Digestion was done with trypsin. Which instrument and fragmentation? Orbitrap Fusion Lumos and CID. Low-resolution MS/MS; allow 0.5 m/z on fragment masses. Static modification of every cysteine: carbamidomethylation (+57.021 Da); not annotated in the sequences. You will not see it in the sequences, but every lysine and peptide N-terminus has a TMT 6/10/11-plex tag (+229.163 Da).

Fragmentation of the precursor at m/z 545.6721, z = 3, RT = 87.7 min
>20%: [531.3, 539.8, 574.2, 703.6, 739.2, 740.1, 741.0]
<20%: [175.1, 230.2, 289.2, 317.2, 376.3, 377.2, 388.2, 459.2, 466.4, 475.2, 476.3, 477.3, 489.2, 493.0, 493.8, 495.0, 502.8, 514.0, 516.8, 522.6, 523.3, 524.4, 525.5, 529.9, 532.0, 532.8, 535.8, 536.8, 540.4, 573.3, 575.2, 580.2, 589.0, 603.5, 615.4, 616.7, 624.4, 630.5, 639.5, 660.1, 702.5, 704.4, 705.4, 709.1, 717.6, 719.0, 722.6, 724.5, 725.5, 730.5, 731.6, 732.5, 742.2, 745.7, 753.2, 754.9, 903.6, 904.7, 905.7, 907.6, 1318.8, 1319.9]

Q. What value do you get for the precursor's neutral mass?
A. Neutral mass = 3 × (m/z − 1.00728) = 1633.994 Da.

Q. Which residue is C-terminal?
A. Lysine, i.e. K.

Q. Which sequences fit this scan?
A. SAADKTNIK [very strong]

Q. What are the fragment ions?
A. 531.3 y5 2+ | 574.2 b4 or b7 2+ | 539.8 parent-H2O 3+ | 660.1 y8 2+ | 230.2 b3 2+ | 376.3 y1 | 630.5 b8 2+ | 516.8 b6 2+ | 603.5 y3 | 489.2 y2 | 466.4 b5 2+ | 624.4 y7 2+ | 589.0 y6 2+ | 459.2 b3 | 317.2 b1 | 377.2 y1 isotope